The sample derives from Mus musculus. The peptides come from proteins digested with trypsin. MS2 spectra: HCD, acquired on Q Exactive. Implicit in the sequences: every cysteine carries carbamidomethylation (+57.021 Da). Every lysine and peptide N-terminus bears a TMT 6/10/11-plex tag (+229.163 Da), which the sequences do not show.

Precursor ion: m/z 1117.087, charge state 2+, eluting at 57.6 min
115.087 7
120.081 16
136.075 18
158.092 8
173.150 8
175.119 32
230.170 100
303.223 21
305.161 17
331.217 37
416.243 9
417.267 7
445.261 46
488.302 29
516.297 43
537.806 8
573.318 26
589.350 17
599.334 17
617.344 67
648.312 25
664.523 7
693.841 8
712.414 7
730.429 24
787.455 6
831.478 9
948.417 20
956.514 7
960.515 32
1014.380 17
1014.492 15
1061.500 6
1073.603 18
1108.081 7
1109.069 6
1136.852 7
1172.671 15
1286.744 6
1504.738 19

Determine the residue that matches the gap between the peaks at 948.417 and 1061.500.
The gap equals 113.083 and corresponds to leucine or isoleucine (L/I), which has a residue mass of 113.084.

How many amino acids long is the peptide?
The peptide is 17 residues long.

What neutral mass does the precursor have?
From (m/z − 1.00728) × 2 we get 2232.159 Da.

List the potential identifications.
TNATITELVIGNEYYFR 99%

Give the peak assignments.
230.170 -> whole tag, 617.344 -> b4, 445.261 -> b2, 516.297 -> b3, 331.217 -> b1, 960.515 -> b7, 175.119 -> y1, 488.302 -> a3, 648.312 -> y4, 730.429 -> b5, 303.223 -> a1, 948.417 -> y7, 136.075 -> imm. Y, 1073.603 -> b8, 599.334 -> b4-H2O, 305.161 -> y2-NH3, 589.350 -> a4, 120.081 -> imm. F, 1172.671 -> b9, 831.478 -> b6, 158.092 -> y1-NH3, 417.267 -> a2, 712.414 -> b5-H2O, 1108.081 -> precursor-H2O++, 1061.500 -> y8

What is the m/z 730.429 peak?
m/z 730.429 = b5; the first 5 residues (TNATI), charge 1+.

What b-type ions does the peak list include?
b1, b2, b3, b4, b5, b6, b7, b8 and b9.

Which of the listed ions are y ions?
y1, y4, y7 and y8.

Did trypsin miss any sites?
No site was missed.